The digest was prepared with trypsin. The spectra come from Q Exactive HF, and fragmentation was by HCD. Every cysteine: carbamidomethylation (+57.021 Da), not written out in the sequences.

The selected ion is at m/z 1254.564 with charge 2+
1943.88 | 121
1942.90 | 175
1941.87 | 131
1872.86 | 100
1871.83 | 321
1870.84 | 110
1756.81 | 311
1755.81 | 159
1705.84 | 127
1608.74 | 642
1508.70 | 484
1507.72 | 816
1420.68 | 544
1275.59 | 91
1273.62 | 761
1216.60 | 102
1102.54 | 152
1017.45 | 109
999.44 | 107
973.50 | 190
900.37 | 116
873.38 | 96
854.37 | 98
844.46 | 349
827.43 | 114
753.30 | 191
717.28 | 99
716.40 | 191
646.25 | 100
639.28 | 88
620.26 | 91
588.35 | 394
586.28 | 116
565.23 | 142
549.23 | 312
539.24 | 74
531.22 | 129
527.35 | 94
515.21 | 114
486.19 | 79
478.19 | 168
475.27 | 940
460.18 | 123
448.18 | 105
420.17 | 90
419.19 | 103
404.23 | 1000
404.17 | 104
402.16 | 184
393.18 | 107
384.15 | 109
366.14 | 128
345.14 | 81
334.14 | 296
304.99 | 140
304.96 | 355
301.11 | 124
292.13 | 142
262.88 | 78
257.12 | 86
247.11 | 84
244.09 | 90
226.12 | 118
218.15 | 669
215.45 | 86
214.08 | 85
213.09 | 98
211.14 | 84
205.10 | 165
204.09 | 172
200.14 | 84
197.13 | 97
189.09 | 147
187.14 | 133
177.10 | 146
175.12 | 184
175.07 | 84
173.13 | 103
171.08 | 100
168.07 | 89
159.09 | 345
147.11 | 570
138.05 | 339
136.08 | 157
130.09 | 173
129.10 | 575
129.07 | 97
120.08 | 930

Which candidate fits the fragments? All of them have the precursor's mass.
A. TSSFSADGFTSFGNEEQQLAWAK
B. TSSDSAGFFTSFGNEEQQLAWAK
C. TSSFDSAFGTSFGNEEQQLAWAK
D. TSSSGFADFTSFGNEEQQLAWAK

The answer is D, TSSSGFADFTSFGNEEQQLAWAK. Matched b and y ions: 18 for A, 18 for B, 16 for C and 21 for D.

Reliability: 99%
Assignments: 147.11 (y1+), 218.15 (y2+), 404.23 (y3+), 475.27 (y4+), 588.35 (y5+), 716.40 (y6+), 844.46 (y7+), 973.50 (y8+), 1102.54 (y9+), 1216.60 (y10+), 1273.62 (y11+), 1420.68 (y12+), 1507.72 (y13+), 1608.74 (y14+), 1755.81 (y15+), 1870.84 (y16+), 1941.87 (y17+), 189.09 (b2+), 420.17 (b5+), 753.30 (b8+), 900.37 (b9+), 129.10 (y1-H2O+), 130.09 (y1-NH3+), 200.14 (y2-H2O+), 827.43 (y7-NH3+), 171.08 (b2-H2O+), 345.14 (b4-H2O+), 402.16 (b5-H2O+), 549.23 (b6-H2O+), 620.26 (b7-H2O+), 175.07 (SS internal), 177.10 (GF-CO internal), 205.10 (GF internal), 244.09 (NE internal), 257.12 (QQ internal), 292.13 (SGF internal), 301.11 (GNE internal), 334.14 (FAD internal), 393.18 (TSFG internal), 448.18 (FGNE internal), 515.21 (EEQQ internal), 120.08 (immonium F), 159.09 (immonium W), 1756.81 (y15+ isotope)